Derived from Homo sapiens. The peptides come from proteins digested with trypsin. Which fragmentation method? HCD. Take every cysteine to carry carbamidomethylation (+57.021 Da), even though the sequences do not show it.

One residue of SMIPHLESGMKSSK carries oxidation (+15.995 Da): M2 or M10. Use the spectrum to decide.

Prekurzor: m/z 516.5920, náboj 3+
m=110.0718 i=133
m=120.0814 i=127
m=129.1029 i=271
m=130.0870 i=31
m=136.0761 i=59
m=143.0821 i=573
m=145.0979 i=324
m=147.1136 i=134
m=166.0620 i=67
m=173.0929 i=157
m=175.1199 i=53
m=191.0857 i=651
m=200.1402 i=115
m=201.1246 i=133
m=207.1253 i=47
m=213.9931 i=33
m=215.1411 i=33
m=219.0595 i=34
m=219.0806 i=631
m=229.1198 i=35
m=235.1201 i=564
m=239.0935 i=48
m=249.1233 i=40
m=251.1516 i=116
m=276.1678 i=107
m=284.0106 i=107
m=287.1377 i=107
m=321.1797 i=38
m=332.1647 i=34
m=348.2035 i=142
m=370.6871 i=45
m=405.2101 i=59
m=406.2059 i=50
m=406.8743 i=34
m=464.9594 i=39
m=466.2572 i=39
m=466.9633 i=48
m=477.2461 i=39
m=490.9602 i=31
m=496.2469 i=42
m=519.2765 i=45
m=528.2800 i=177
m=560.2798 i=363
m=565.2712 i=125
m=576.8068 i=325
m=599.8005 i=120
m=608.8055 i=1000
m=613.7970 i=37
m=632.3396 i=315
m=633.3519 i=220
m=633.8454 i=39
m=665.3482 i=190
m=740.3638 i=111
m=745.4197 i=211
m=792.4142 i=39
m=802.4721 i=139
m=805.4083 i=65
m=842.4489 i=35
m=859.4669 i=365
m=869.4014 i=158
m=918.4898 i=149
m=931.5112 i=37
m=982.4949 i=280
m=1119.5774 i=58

Ion(s) b2 at 219.0806, y10^2+ at 560.2798 and y11^2+ at 608.8055: match for M10, no match for M2. The peptide is SMIPHLESGM[Oxidation]KSSK, with the modification on M10.

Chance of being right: 0.99
Labelled peaks: imm H at 110.0718, y1-H2O at 129.1029, y1-NH3 at 130.0870, y1 at 147.1136, a2 at 191.0857, b2 at 219.0806, y3 at 321.1797, b3 at 332.1647, int(IPH) at 348.2035, y7^2+ at 370.6871, y11^3+ at 406.2059, int(PHLE) at 477.2461, y10-CH4SO^2+ at 528.2800, y10^2+ at 560.2798, y11-CH4SO^2+ at 576.8068, y11-H2O^2+ at 599.8005, y11^2+ at 608.8055, y12-CH4SO^2+ at 633.3519, y12^2+ at 665.3482, y7 at 740.3638, y8-CH4SO at 805.4083, y8 at 869.4014, y9-CH4SO at 918.4898, y9 at 982.4949